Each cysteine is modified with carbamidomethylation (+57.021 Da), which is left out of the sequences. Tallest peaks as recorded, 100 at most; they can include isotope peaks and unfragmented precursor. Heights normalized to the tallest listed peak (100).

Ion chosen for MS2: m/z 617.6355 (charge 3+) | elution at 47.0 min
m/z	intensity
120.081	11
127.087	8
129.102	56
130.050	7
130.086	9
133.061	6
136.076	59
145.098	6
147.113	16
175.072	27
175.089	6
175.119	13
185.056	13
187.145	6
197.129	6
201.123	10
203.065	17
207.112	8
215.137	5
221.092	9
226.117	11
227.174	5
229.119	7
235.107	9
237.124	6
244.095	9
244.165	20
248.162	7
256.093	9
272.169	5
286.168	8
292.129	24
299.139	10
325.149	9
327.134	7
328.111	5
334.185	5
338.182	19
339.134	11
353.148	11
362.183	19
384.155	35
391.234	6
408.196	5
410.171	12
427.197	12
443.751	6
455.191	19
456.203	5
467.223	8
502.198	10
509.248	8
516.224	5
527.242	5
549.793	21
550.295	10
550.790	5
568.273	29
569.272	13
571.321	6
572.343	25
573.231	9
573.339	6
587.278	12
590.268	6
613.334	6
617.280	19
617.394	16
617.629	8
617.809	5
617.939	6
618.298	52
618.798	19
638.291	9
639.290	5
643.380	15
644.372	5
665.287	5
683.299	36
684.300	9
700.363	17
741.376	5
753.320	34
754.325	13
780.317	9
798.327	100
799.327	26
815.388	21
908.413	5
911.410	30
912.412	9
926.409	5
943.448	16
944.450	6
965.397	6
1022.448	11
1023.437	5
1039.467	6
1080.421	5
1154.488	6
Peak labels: 147.113 -> y1 +K, 248.162 -> y2 +T, 572.343 -> y5 +PVQ, 643.380 -> y6 +A, 443.751 -> y8^2+ +DK, 549.793 -> y10^2+ +PD, 362.183 -> b3 +[-17.0265]-QLH, 509.248 -> b4 +F, 638.291 -> b5 +E, 753.320 -> b6 +D, 965.397 -> b8 +PD, 1080.421 -> b9 +D, 129.102 -> y1-18, 130.086 -> y1-17, 207.112 -> b2-18, 197.129 -> a2, 334.185 -> a3, 120.081 -> immonium F, 550.295 -> y10^2+ iso1, 639.290 -> b5 iso1, 754.325 -> b6 iso1
Possible sequences:
* [-17.0265]-QLHFEDPDDKAPVQTK (prob. 0.99)
Mods: cyclisation to pyroglutamate on the N-terminus
Chemical formula: C82H123N21O28
Monoisotopic mass: 1849.8846 Da
Matched intensity: 22%
Bond coverage: 10 of 15
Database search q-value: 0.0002
Taxon: Dicentrarchus labrax
Measured neutral mass: 1849.885 Da
Another precursor seems to contribute: DSANKALDQLDDTEYR (3+, m/z 618.62): 175.119 -> y1, 203.065 -> b2, 338.182 -> y2, 467.223 -> y3, 568.273 -> y4, 587.278 -> b6, 683.299 -> y5, 700.363 -> b7, 798.327 -> y6, 815.388 -> b8, 911.410 -> y7, 943.448 -> b9, 1039.467 -> y8, 1154.488 -> y9

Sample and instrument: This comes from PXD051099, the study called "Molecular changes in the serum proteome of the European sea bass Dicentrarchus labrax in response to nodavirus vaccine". Taxon: Dicentrarchus labrax. The sample: material: blood serum. For digestion, trypsin was used. The data come from Orbitrap Exploris 480.